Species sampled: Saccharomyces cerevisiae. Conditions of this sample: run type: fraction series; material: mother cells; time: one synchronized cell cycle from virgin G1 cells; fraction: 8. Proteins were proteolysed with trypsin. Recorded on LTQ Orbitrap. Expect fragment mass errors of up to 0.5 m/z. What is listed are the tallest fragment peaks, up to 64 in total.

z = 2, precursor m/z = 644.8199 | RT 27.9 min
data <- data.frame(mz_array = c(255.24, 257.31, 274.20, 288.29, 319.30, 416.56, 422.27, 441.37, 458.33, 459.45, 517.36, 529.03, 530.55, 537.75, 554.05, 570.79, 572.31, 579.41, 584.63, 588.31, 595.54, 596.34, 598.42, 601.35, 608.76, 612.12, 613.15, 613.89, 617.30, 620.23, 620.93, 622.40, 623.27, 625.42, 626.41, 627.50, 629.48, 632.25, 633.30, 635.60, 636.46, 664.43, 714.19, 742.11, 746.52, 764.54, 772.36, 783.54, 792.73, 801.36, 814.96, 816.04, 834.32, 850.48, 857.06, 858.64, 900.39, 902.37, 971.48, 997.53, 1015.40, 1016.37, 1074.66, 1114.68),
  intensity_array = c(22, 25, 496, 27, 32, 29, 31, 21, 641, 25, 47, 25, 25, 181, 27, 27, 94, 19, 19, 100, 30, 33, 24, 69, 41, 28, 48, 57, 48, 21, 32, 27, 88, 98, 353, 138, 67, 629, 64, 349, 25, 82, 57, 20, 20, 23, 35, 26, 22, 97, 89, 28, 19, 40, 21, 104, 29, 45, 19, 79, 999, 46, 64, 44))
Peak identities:
y4 517.36
y5 +F 664.43
y6 +H 801.36
y7 +G 858.64
y9 +SE 1074.66
y9^2 537.75
y10^2 +T 588.31
b6 625.42
b7 +F 772.36
b8 +Q 900.39
b9 +D 1015.40
b10 +V 1114.68
y2-17 257.31
y6-18 783.54
b9-18 997.53
y2 or a3 274.20
precursor-18^2 635.60
b9 M+1 1016.37
Proposed sequence: ITSEGHFQDVR
Conf.: near certain
Molecular formula: C55H85N17O19
Calculated monoisotopic mass: 1287.6208 Da
Precursor mass error: +3.5 ppm
Explained intensity: 47%
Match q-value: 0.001
Protein: NADPH-dependent diflavin oxidoreductase 1 (TAH18, Q12181)
Precursor neutral mass: 1287.625 Da
Stretches of unproven order: S3-E4